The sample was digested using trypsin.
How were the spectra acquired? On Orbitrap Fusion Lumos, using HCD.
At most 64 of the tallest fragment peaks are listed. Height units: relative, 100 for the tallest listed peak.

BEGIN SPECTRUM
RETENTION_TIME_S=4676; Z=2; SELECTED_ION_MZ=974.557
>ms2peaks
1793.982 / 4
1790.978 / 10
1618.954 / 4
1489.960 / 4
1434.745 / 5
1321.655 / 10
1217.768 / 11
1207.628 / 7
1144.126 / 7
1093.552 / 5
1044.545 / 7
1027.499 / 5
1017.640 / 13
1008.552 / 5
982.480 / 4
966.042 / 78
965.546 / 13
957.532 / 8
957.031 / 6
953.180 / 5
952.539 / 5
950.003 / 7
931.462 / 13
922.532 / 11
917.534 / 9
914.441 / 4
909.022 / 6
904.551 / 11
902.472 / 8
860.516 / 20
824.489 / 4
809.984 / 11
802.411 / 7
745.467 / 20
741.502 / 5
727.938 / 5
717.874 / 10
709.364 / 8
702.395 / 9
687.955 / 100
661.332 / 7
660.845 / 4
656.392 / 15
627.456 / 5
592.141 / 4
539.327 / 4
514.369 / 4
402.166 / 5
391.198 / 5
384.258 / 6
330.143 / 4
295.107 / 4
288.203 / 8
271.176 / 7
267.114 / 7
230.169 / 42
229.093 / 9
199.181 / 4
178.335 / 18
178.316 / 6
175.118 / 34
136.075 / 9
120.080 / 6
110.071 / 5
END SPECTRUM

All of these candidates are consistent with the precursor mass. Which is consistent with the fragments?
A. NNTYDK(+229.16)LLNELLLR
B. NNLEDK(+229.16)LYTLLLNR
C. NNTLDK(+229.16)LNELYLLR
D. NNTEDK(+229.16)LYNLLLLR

Option: D; peptide: NNTEDK(+229.16)LYNLLLLR. Matching b and y ions: 11 for A, 5 for B, 8 for C and 23 for D.

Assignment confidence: 0.99
Fragment annotation: 136.075 = imm. Y, 175.118 = y1, 229.093 = b2, 230.169 = cleaved tag, 271.176 = y2-NH3, 288.203 = y2, 330.143 = b3, 384.258 = y3-NH3, 391.198 = internal LYN, 514.369 = y4, 627.456 = y5, 661.332 = b9++, 687.955 = y9++, 709.364 = b10-NH3++, 717.874 = b10++, 741.502 = y6, 745.467 = y10++, 809.984 = y11++, 860.516 = y12++, 904.551 = y7, 909.022 = y13-NH3++, 914.441 = b6-NH3, 917.534 = y13++, 931.462 = b6, 965.546 = precursor-H2O++, 966.042 = precursor-NH3++, 1017.640 = y8, 1044.545 = b7, 1207.628 = b8, 1321.655 = b9, 1434.745 = b10, 1489.960 = y10, 1618.954 = y11